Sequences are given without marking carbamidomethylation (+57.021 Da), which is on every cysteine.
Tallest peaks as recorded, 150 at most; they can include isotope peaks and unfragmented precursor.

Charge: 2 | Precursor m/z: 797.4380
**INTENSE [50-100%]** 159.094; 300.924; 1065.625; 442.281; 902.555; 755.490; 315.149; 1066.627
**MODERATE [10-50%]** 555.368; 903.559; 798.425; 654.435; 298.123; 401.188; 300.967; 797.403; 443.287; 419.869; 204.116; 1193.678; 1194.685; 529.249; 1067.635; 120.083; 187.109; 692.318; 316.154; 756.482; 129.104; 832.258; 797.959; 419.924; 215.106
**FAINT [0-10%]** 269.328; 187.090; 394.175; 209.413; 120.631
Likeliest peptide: DVWQYFTVLPGIR
Confidence: almost certain, 99%
Modified residues: none | Calculated monoisotopic mass: 1592.8351 Da | Precursor mass error: +16.5 ppm | Cleavages seen: 8 of 12 | From protein: GMP synthase [glutamine-hydrolyzing] (guaA, A0AAW9K3B7) | Residues: 436-448 | Measured neutral mass: 1592.861 Da | Order not fixed by the main ion series: D1-V2, P10-R13
Ion assignments:
* 159.094 = immonium W
* 1065.625 = y9
* 442.281 = y4
* 902.555 = y8
* 755.490 = y7
* 315.149 = int WQ
* 1066.627 = y9 isotope
* 555.368 = y5
* 903.559 = y8 isotope
* 654.435 = y6
* 401.188 = b3
* 443.287 = y4 isotope
* 1193.678 = y10
* 1194.685 = y10 isotope
* 529.249 = b4
* 1067.635 = y9 2nd isotope
* 120.083 = immonium F
* 187.109 = a2
* 692.318 = b5
* 316.154 = int WQ isotope
* 215.106 = b2

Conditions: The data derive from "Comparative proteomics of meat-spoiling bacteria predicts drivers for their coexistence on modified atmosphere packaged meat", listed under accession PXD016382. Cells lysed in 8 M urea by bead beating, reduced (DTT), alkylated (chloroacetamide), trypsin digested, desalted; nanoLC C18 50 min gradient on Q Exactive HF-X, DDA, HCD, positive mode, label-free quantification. The sample: material: bacterial cells; medium: meat simulation medium; time: exponential growth phase. The digest was prepared with trypsin. Instrument: Q Exactive HF-X, HCD.